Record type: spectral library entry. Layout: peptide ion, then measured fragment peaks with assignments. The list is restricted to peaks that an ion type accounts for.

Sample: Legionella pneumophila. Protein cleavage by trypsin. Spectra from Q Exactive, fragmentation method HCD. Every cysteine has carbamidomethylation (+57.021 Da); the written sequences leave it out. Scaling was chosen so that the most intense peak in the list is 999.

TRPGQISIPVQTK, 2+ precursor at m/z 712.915
BEGIN PEAKS
101.071 <133> <imm. Q>
129.102 <204> <y1-18>
130.086 <106> <y1-17>
147.113 <238> <y1>
197.128 <102> <int PV>
230.150 <97> <y2-18>
241.129 <191> <b2-17>
248.160 <532> <y2>
258.156 <195> <b2>
325.187 <248> <int PVQ>
358.208 <217> <y3-18>
359.192 <230> <y3-17>
376.219 <230> <y3>
475.774 <68> <b9^2+>
554.329 <75> <y5-18>
572.340 <753> <y5>
703.910 <160> <p-18^2+>
704.407 <170> <p-17^2+>
740.405 <108> <b7>
825.494 <463> <a8>
853.489 <999> <b8>
1021.615 <234> <a10>
1049.610 <493> <b10>
1149.672 <118> <y11-18>
1167.672 <149> <y11>
1177.669 <414> <b11>
1278.715 <111> <b12>
END PEAKS
Confidence in the match: 99%